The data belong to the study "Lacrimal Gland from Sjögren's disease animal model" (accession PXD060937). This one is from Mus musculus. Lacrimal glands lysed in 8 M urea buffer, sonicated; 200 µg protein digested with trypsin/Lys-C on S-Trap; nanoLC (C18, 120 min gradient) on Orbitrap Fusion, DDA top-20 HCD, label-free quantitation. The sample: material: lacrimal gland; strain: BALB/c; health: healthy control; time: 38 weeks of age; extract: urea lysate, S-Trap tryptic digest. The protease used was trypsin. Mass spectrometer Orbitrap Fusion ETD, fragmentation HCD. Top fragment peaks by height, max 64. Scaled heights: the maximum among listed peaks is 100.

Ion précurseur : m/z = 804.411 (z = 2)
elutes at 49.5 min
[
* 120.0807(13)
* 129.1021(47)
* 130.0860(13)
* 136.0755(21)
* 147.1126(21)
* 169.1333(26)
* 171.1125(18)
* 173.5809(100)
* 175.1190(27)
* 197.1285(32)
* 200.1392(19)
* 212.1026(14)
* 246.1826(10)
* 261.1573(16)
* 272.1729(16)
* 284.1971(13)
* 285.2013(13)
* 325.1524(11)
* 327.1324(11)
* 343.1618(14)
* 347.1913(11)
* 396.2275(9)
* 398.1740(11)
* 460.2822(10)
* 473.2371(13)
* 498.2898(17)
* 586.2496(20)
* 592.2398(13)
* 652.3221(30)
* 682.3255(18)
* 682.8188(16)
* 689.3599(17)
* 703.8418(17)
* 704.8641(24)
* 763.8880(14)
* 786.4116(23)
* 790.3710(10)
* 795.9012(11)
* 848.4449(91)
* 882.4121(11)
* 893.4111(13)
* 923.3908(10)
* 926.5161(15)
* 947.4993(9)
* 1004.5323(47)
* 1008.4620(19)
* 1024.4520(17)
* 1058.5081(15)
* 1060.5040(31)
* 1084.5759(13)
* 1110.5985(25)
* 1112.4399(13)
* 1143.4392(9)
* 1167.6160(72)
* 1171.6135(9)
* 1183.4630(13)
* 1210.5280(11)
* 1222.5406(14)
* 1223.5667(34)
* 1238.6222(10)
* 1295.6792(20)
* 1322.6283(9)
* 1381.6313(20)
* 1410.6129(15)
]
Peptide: PSQGAGPSEATLHSLR
Assignment confidence: 0.65
Measured neutral mass: 1606.807 Da
Matched peaks:
* 175.1190 = y1
* 682.3255 = b8
* 703.8418 = y14-NH3^2
* 795.9012 = precursor-NH3^2
* 882.4121 = b10
* 926.5161 = y8
* 1110.5985 = y10
* 1167.6160 = y11
* 1295.6792 = y13